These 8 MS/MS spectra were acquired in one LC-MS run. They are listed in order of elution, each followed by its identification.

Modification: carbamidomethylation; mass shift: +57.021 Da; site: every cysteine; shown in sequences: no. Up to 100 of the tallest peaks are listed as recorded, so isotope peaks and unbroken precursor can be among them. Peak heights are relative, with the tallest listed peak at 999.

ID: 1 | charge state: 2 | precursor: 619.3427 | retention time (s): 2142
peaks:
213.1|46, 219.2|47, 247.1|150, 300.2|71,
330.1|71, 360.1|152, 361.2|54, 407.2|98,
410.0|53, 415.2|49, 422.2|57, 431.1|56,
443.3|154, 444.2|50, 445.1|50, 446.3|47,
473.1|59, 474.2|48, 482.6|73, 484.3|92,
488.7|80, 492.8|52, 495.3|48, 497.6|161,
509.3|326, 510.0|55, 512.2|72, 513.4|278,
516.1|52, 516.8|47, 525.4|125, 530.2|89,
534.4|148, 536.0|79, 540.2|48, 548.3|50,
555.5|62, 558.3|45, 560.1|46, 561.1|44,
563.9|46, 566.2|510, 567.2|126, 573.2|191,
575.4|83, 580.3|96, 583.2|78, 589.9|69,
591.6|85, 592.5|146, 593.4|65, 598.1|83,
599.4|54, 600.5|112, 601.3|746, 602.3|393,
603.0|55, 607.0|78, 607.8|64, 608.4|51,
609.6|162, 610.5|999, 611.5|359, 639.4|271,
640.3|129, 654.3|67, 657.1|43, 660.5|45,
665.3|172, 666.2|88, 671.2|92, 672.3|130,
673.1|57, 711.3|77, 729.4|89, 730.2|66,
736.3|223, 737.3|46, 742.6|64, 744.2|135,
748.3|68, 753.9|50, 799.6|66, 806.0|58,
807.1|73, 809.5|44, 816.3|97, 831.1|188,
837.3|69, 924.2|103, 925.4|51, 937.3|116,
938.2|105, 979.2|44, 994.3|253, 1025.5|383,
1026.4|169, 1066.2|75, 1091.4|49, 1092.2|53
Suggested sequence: LVTSTAVGSFQK
Conf.: confident
Fragment matches: 213.1 [b2]; 422.2 [y3]; 509.3 [y4]; 513.4 [y10^2]; 548.3 [y5-H2O]; 566.2 [y5]; 567.2 [y5 isotope]; 573.2 [b6]; 610.5 [parent-H2O^2]; 654.3 [b7-H2O]; 665.3 [y6]; 666.2 [y6 isotope]; 672.3 [b7]; 673.1 [b7 isotope]; 711.3 [b8-H2O]; 729.4 [b8]; 736.3 [y7]; 737.3 [y7 isotope]; 816.3 [b9]; 837.3 [y8]; 1025.5 [y10]; 1026.4 [y10 isotope]; 1091.4 [b11]

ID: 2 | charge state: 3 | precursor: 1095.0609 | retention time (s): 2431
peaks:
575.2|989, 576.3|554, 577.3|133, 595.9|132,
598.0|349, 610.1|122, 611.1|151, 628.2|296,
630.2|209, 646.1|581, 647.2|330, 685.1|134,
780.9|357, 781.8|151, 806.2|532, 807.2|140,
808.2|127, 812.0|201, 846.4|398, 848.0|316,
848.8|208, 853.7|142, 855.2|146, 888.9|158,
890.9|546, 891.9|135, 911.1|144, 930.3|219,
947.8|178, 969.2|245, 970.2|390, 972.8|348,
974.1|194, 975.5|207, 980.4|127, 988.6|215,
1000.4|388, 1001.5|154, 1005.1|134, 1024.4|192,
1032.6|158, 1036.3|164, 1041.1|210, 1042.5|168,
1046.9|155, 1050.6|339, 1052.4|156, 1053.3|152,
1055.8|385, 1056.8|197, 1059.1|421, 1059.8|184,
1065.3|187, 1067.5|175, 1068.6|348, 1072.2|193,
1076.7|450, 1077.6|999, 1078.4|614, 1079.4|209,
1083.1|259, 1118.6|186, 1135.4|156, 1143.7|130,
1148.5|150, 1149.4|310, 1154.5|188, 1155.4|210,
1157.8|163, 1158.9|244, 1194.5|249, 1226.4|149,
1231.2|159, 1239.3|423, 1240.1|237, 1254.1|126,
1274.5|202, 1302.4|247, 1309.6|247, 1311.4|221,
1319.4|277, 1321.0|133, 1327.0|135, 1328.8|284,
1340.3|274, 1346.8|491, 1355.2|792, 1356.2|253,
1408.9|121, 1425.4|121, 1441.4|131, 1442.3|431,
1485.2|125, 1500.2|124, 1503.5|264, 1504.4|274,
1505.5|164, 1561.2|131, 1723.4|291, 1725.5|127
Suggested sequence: GSPCPEGM[Oxidation]CCSTYGYCGSTDAYCAPGNCK
Conf.: fairly confident
Fragment matches: 575.2 [y5]; 610.1 [b6-H2O]; 628.2 [b6]; 646.1 [y6]; 685.1 [b7]; 780.9 [y14^2 or b14^2]; 806.2 [y7]; 807.2 [y7 isotope]; 890.9 [y16^2]; 969.2 [y8]; 972.8 [y17^2]; 974.1 [b9-H2O]; 1055.8 [b19-H2O^2]; 1155.4 [y10]; 1157.8 [b21^2]; 1226.4 [y21^2]; 1239.3 [b11 or b22^2]; 1319.4 [b23^2 or y23-H2O^2]; 1340.3 [b12]; 1355.2 [b24^2]; 1441.4 [y25^2]; 1503.5 [b13]; 1504.4 [b13 isotope]; 1723.4 [b15 or y15]

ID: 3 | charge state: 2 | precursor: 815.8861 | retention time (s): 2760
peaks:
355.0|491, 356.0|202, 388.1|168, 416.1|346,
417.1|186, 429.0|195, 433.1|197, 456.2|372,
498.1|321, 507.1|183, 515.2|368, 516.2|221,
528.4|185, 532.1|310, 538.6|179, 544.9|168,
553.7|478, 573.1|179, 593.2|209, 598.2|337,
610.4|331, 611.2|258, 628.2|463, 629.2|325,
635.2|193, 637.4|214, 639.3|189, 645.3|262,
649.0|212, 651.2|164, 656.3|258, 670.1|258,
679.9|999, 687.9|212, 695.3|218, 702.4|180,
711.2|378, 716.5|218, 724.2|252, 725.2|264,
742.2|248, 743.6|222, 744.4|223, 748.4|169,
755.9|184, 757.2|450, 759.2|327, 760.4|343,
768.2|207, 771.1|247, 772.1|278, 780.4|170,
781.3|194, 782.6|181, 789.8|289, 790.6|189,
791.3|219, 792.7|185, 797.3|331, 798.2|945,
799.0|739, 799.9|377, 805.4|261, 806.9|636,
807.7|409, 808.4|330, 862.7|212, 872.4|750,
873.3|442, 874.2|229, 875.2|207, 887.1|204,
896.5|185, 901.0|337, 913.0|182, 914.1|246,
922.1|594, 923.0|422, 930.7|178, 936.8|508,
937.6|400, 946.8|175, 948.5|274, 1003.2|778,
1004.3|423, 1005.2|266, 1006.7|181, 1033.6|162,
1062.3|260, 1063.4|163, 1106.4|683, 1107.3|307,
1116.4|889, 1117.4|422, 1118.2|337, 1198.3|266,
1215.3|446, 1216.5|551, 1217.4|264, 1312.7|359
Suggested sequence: STNIVIMDSYSDSAK
Conf.: confident
Fragment matches: 388.1 [a4]; 416.1 [b4]; 498.1 [b5-NH3]; 507.1 [y5]; 515.2 [b5]; 628.2 [b6]; 670.1 [y6]; 742.2 [b7-NH3]; 757.2 [y7]; 759.2 [b7]; 806.9 [parent-H2O^2]; 872.4 [y8]; 873.3 [y8 isotope]; 1003.2 [y9]; 1004.3 [y9 isotope]; 1116.4 [y10]; 1117.4 [y10 isotope]; 1215.3 [y11]

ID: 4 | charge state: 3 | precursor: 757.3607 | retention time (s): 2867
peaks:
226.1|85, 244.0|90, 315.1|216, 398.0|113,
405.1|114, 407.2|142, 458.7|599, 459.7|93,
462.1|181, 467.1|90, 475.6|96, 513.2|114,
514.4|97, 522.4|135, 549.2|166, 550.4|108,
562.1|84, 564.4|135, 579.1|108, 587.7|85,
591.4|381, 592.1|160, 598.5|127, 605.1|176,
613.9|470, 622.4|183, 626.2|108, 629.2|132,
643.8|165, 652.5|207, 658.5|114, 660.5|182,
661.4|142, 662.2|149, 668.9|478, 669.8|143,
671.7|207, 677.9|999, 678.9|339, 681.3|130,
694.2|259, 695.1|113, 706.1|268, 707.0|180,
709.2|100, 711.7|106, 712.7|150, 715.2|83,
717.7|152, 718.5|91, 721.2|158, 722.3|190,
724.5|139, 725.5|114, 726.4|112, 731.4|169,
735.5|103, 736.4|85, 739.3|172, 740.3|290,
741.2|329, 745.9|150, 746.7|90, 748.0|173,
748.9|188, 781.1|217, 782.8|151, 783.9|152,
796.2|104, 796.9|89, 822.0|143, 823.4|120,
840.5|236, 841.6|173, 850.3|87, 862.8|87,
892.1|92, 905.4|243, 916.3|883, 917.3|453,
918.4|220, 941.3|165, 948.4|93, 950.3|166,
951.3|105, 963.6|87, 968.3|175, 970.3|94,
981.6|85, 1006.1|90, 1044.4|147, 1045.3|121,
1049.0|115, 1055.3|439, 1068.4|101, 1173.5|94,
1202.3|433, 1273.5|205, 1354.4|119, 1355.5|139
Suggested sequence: AHAESVNLQFEQPLDEDTAR
Conf.: confident
Fragment matches: 458.7 [y8^2]; 462.1 [y4]; 475.6 [b9^2]; 549.2 [b10^2]; 591.4 [y5]; 613.9 [b11^2]; 668.9 [b12-H2O^2]; 677.9 [b12^2]; 706.1 [y6]; 709.2 [b7]; 782.8 [b14^2]; 840.5 [b15^2]; 916.3 [y8]; 917.3 [y8 isotope]; 950.3 [b9]; 951.3 [b9 isotope]; 1044.4 [y9]; 1045.3 [y9 isotope]; 1173.5 [y10]; 1354.4 [b12]

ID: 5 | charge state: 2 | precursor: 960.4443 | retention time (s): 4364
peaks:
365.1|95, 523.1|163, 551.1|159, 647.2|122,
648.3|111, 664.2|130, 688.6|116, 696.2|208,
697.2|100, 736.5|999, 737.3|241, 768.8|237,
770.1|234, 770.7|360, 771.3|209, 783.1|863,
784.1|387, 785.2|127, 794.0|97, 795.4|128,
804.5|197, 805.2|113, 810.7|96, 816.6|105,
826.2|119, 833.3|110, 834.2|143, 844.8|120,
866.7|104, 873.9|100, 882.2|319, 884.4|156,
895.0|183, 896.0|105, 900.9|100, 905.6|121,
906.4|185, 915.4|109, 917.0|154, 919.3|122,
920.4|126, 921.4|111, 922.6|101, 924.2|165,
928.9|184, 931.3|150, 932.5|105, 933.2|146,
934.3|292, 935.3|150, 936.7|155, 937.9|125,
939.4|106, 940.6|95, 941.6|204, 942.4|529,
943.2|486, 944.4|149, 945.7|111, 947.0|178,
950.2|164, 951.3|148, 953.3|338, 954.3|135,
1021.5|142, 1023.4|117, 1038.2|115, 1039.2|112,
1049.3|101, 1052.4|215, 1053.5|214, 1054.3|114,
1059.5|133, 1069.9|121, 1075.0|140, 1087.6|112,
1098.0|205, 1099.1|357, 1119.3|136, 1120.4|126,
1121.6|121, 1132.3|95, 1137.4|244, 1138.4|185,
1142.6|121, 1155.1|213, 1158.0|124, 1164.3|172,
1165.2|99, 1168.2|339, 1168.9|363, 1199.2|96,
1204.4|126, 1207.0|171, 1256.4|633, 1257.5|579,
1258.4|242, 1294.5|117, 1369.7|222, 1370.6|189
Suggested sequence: YSNWIGFVAVSSDEMSK
Conf.: confident
Fragment matches: 365.1 [y3 or b3]; 523.1 [a4]; 551.1 [b4]; 647.2 [b5-NH3]; 664.2 [b5]; 696.2 [y6]; 697.2 [y6 isotope]; 783.1 [y7]; 784.1 [y7 isotope]; 882.2 [y8]; 953.3 [y9]; 954.3 [y9 isotope]; 1052.4 [y10]; 1137.4 [b10]; 1138.4 [b10 isotope]; 1256.4 [y12]; 1257.5 [y12 isotope]; 1294.5 [b12-NH3]; 1369.7 [y13]; 1370.6 [y13 isotope]

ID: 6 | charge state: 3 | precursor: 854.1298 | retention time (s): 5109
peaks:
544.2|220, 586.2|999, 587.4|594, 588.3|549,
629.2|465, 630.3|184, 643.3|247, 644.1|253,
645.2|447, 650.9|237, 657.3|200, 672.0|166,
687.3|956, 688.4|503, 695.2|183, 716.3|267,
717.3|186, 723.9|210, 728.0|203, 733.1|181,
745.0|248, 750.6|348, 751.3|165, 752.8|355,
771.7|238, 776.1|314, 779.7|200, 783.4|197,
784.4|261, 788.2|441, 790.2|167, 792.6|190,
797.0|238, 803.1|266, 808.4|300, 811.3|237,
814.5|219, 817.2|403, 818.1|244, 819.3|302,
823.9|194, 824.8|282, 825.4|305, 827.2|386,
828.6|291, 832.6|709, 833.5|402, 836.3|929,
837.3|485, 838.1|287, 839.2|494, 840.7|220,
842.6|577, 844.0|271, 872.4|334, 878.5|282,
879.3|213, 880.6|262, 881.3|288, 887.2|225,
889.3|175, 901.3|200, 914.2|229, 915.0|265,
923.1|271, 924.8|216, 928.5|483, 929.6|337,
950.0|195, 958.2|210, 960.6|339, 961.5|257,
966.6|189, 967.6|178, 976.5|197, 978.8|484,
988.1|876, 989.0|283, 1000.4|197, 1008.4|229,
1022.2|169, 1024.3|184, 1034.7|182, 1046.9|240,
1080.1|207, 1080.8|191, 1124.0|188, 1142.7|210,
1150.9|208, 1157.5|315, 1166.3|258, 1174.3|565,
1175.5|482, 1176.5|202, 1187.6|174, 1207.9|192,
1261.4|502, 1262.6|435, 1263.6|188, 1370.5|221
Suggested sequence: TIVSEVSSSSAAQVVLDSLTPQLTK
Conf.: fairly confident
Fragment matches: 586.2 [y5]; 629.2 [b6]; 630.3 [b6 isotope]; 657.3 [y12^2]; 687.3 [y6]; 688.4 [y6 isotope]; 716.3 [b7]; 792.6 [y15^2]; 836.3 [y16^2]; 923.1 [y18^2]; 928.5 [b19-H2O^2]; 966.6 [y19^2]; 988.1 [b20^2]; 1124.0 [y22^2]; 1157.5 [b23^2]

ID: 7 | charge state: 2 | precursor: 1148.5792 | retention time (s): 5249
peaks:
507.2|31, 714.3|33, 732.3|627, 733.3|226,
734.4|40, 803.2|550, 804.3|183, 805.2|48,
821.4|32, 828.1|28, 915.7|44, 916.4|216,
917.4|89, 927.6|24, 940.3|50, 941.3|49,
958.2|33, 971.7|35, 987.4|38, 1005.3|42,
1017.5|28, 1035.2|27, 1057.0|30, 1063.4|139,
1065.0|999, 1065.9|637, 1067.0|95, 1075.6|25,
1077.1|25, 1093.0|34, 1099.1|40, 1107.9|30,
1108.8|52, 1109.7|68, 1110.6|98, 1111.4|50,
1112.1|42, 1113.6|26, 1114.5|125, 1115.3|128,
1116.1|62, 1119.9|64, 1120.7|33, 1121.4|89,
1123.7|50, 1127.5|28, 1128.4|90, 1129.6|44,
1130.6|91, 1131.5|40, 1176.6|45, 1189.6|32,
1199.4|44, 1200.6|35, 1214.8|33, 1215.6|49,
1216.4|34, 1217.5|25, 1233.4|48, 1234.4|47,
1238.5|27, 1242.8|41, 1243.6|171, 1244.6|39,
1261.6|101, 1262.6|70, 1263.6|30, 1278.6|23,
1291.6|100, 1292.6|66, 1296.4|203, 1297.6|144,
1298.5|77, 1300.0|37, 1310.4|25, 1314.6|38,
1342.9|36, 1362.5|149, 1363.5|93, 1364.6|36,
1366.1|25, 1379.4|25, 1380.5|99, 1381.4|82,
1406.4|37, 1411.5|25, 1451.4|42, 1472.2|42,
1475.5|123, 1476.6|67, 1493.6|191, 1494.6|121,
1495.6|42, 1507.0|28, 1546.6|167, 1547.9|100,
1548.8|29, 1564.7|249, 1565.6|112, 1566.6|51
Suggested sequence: YATGDEIALADLFLAPQMGATK
Conf.: confident
Fragment matches: 507.2 [y5]; 714.3 [y7-H2O]; 732.3 [y7]; 733.3 [y7 isotope]; 803.2 [y8]; 804.3 [y8 isotope]; 916.4 [y9]; 917.4 [y9 isotope]; 987.4 [b10-H2O]; 1005.3 [b10]; 1063.4 [y10]; 1176.6 [y11]; 1215.6 [b12-H2O]; 1216.4 [b12-H2O isotope]; 1233.4 [b12]; 1234.4 [b12 isotope]; 1291.6 [y12]; 1292.6 [y12 isotope]; 1362.5 [y13]; 1363.5 [y13 isotope]; 1380.5 [b13]; 1381.4 [b13 isotope]; 1475.5 [y14 or b14-H2O]; 1493.6 [b14]; 1494.6 [b14 isotope]; 1546.6 [y15 or b15-H2O]; 1564.7 [b15]; 1565.6 [b15 isotope]

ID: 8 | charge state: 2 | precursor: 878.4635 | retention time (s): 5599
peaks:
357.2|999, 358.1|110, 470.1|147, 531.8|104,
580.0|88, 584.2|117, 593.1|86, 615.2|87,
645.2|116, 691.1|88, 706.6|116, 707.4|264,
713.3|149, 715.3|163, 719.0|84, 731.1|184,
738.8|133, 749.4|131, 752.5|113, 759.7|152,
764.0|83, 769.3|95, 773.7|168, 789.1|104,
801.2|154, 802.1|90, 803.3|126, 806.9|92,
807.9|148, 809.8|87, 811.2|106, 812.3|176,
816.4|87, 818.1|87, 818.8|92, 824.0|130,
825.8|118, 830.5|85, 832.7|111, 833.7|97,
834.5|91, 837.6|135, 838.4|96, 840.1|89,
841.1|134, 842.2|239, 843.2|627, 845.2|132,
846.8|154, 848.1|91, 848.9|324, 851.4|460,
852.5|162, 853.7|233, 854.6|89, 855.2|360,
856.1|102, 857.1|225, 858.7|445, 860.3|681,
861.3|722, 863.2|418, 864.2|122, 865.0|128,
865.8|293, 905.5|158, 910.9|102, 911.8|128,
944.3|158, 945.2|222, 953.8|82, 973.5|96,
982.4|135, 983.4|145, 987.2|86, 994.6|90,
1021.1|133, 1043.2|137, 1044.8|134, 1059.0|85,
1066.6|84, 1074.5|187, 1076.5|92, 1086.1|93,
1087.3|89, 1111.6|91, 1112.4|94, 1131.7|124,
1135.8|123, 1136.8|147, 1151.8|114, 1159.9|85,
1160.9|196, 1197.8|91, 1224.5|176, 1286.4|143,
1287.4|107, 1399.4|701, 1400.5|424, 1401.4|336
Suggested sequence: DADMVIEAVVENIPLK
Conf.: confident
Fragment matches: 357.2 [y3]; 358.1 [y3 isotope]; 470.1 [y4]; 584.2 [y5]; 645.2 [b6]; 713.3 [y6]; 812.3 [y7]; 845.2 [b8]; 944.3 [b9]; 982.4 [y9]; 1043.2 [b10]; 1111.6 [y10]; 1224.5 [y11]; 1286.4 [b12]; 1287.4 [b12 isotope]; 1399.4 [b13]; 1400.5 [b13 isotope]

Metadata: The digesting enzyme was trypsin. Fragmentation used: CID. Fragments were measured at unit resolution, so match them within 0.5 m/z.